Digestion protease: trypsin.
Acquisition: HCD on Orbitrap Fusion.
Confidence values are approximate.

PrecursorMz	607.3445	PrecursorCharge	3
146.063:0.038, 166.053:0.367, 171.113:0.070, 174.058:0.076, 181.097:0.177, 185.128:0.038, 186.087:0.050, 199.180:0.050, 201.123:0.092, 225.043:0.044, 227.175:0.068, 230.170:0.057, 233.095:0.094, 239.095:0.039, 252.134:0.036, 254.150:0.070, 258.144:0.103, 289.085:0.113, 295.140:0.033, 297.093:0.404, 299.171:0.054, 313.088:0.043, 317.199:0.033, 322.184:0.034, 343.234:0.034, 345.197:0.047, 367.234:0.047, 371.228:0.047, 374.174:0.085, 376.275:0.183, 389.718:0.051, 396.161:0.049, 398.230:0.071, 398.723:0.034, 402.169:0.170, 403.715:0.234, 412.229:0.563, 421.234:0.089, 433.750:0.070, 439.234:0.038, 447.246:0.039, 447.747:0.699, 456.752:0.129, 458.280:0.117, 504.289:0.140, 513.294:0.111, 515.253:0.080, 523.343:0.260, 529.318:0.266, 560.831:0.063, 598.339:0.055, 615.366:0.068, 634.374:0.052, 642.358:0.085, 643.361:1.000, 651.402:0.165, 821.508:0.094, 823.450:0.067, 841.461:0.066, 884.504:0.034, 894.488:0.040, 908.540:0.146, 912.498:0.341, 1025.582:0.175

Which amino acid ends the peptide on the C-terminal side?
Lysine (K)

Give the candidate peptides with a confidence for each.
[Acetyl]-MDILLANVSGLQFK[TMT6plex]
Assignment confidence: secure

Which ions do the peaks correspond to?
- y1 +K[TMT6plex], 376.275
- y2 +F, 523.343
- y3 +Q, 651.402
- y5 +GL, 821.508
- y6 +S, 908.540
- b1 +[Acetyl]-M, 174.058
- b2 +D, 289.085
- b3 +I, 402.169
- b4 +L, 515.253
- y3-NH3, 634.374
- a1, 146.063
- a3, 374.174
- int SGL, 258.144
- int LAN, 299.171
- tag ion, 230.170

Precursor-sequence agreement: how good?
Theoretical m/z 607.3445; mass error 0.0 ppm.

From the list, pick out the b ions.
b1, b2, b3 and b4.

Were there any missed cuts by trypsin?
None.